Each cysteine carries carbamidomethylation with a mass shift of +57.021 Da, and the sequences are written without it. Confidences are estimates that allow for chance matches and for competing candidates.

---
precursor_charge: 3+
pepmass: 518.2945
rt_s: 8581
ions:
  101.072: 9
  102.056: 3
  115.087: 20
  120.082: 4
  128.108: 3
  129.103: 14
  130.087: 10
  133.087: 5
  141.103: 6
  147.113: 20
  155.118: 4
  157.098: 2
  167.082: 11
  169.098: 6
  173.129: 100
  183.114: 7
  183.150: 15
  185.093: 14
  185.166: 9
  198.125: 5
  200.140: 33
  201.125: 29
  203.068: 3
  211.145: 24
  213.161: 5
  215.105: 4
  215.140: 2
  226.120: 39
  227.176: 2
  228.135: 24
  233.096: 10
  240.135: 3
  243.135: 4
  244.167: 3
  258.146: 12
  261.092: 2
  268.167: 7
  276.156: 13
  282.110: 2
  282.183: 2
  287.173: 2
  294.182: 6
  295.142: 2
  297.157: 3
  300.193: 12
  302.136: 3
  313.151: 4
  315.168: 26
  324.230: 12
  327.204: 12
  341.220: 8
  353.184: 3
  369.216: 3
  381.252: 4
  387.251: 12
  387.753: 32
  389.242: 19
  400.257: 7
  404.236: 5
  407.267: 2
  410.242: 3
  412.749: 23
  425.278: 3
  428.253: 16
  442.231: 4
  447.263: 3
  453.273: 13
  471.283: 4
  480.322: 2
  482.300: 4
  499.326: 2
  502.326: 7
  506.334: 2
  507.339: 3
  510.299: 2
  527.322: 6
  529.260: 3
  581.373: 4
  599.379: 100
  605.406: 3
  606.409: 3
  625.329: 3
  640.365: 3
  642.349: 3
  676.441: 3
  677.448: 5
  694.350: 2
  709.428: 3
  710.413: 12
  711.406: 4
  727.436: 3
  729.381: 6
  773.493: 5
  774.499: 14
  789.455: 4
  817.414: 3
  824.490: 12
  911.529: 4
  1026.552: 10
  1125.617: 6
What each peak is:
101.072  Imm-Q
102.056  Imm-E
129.103  y1-18
130.087  y1-17
147.113  y1
157.098  int. SP-28
167.082  int. SP-18
173.129  a2
183.114  b2-18
183.150  int. PL-28
185.093  int. SP
185.166  int. LV-28
198.125  int. PQ-28
200.140  int. LN-28
201.125  b2
203.068  int. DS
211.145  int. PL
213.161  int. LV
215.105  int. VD
215.140  int. LE-28
226.120  int. PQ
227.176  int. LL
228.135  int. LN
243.135  int. LE
258.146  y2-18
276.156  y2
287.173  a3
295.142  int. SPQ-18
297.157  b3-18
300.193  y5(2+)
302.136  int. VDS
313.151  int. SPQ
315.168  b3
324.230  int. PLL
327.204  int. NLV
341.220  int. LNL
389.242  y3
400.257  a4
404.236  y7-17(2+)
410.242  b4-18
412.749  y7(2+)
428.253  b4
442.231  int. NLVD
447.263  y8-18(2+)
453.273  int. PLLE
499.326  a5
502.326  y4
510.299  b5-17
527.322  b5
581.373  y5-18
599.379  y5
642.349  b6
709.428  y6-18
710.413  y6-17
727.436  y6
729.381  b7
824.490  y7
911.529  y8
1026.552  y9
1125.617  y10
Leading candidate: SLNLVDSPQPLLEK, probability 0.99
Mods: none
Error: +7.0 ppm
Matched intensity: 78%
Bonds covered: 12 of 13
Species: Homo sapiens

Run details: The biological source of the sample is Homo sapiens. Sample details: method: Q Exactive, LC-MS/MS. Peptides were generated by digestion with trypsin. Fragmentation mode: HCD.